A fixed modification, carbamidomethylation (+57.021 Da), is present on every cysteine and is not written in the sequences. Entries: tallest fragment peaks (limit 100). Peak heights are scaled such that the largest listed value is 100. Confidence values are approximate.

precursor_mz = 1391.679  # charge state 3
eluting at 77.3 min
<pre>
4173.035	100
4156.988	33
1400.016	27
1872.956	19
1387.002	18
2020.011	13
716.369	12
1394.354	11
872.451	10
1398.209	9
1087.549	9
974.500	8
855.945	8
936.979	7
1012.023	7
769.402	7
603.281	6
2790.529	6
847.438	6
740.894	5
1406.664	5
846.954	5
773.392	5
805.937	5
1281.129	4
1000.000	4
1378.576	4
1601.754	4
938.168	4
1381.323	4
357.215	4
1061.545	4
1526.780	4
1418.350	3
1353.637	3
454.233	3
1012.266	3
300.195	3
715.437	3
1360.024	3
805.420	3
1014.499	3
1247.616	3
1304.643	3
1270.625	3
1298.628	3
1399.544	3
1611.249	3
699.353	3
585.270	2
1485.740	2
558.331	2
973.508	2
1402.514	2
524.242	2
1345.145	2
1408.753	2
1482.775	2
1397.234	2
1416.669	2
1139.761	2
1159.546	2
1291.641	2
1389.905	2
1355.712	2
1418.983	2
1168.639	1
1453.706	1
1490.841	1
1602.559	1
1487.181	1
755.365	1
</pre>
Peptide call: NGLVSMLGVTNGNLNQSN(-17.03)EEVFYTAGPNTNTTHSPSILAK (very low, 20%) / N(-17.03)GLVSMLGVTNGNLNQSNEEVFYTAGPNTNTTHSPSILAK (very low, 5%) / something else (moderate, 75%)
Neutral mass: 4172.015 Da
Annotated peaks (first sequence): b5-NH3 = 454.233 | b6-NH3 = 585.270 | y7 = 715.437 | y14++ = 740.894 | y15++ = 769.402 | y18++ = 936.979 | y11 = 1168.639 | y24++ = 1281.129 | y25++ = 1345.145 | y18 = 1872.956 | y19 = 2020.011 | precursor = 4173.035

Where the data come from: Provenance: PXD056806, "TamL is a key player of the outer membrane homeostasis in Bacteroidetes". Organism: Flavobacterium johnsoniae. The sample: medium: CYE medium. Protein cleavage by trypsin. These spectra were measured on timsTOF Pro.